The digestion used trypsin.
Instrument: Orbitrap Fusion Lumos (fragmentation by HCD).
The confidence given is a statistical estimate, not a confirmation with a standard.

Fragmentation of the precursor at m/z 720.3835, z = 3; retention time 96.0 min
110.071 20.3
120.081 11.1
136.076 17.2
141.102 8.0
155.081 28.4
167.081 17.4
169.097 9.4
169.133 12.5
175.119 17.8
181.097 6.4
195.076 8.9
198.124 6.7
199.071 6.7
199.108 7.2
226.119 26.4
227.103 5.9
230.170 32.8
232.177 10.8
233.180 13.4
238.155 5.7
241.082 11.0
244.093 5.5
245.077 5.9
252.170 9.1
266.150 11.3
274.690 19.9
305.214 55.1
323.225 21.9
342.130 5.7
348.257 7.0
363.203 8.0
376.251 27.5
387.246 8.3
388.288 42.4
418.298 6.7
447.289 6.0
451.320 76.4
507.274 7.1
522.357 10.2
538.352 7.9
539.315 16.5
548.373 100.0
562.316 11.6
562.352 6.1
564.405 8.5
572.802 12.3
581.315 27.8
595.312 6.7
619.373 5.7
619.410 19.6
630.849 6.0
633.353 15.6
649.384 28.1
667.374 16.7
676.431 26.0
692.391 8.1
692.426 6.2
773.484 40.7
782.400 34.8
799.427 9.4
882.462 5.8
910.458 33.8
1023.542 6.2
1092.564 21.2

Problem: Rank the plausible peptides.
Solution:
#1 [+304.2071]-AYQDQIS[+79.9663]PVPGAPK[+304.2071] (0.99)

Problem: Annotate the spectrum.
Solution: y2 at 548.373; y1 at 451.320; tag ion at 305.214; y5 at 773.484; b4 at 782.400; b5 at 910.458; PG internal at 155.081; b1 at 376.251; PGA internal at 226.119; y4 at 676.431; b7-98 at 1092.564; y2^2 at 274.690; y3 at 619.410; immonium Y at 136.076; b3 at 667.374; b2 at 539.315; AP internal at 169.097; y5^2 at 387.246; AP-28 internal at 141.102; a1 at 348.257; b6 at 1023.542; a5 at 882.462; QD internal at 244.093

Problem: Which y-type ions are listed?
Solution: y1, y2, y3, y4 and y5.